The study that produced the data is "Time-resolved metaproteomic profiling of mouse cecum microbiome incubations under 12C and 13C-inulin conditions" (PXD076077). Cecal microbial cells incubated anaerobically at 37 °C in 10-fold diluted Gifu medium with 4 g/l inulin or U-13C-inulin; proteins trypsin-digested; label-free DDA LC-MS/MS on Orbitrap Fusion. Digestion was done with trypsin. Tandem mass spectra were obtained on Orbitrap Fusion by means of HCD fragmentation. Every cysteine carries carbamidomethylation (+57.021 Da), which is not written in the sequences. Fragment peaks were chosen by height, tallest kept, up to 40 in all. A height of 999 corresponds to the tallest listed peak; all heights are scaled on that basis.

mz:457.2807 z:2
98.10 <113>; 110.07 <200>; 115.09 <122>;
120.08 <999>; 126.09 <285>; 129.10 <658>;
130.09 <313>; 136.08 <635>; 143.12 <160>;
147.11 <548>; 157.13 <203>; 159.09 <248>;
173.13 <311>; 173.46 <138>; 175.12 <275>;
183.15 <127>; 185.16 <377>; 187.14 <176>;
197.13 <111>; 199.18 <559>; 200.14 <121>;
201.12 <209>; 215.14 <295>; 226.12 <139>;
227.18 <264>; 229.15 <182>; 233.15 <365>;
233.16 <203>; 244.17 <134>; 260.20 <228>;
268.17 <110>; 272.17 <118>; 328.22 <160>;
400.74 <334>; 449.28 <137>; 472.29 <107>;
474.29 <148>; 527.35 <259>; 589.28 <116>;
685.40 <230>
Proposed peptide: LPQILMAK
Est. probability: 0.90
Precursor error: +0.2 ppm
Explained intensity: 22%
Backbone bonds with an ion: 2 of 7
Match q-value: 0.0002
Marked peaks: y1 (147.11); y7++ (400.74); y1-H2O (129.10); y1-NH3 (130.09); y2-H2O (200.14); y2-NH3 (201.12); a2 (183.15)